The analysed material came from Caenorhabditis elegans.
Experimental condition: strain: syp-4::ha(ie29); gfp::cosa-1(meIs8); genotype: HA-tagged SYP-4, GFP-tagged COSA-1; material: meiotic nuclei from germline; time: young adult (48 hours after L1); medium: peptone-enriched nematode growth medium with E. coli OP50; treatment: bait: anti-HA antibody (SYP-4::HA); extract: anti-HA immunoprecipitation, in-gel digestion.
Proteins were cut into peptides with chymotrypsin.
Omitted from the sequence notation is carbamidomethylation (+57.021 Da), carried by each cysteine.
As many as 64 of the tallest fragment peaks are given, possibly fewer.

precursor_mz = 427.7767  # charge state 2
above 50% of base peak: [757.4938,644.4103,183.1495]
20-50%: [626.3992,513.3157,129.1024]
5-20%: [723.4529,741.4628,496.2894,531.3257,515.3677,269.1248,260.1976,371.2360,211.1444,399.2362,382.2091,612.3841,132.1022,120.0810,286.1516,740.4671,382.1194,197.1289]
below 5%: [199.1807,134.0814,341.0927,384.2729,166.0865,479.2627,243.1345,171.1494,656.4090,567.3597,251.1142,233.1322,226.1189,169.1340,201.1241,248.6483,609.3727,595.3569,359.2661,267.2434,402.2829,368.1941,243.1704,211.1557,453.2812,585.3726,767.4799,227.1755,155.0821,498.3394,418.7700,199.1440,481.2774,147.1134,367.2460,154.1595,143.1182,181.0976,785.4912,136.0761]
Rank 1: PIERVKL
How sure: 0.80
Close rivals: PIERVKI (confidence 0.20)
The sequence fits with Ile and with Leu.
Precursor neutral mass: 853.539 Da
Identified fragments (best match): 132.1022: y1, 183.1495: a2, 211.1444: b2, 243.1345: internal-IE, 243.1704: y2-NH3, 248.6483: b4++, 260.1976: y2, 286.1516: internal-ER, 359.2661: y3, 384.2729: internal-RVK, 399.2362: internal-IER, 418.7700: precursor-H2O++, 479.2627: b4-NH3, 496.2894: b4, 498.3394: y4-NH3, 513.3157: internal-ERVK, 515.3677: y4, 567.3597: a5, 595.3569: b5, 626.3992: y5-H2O, 644.4103: y5, 723.4529: b6, 740.4671: y6-NH3, 757.4938: y6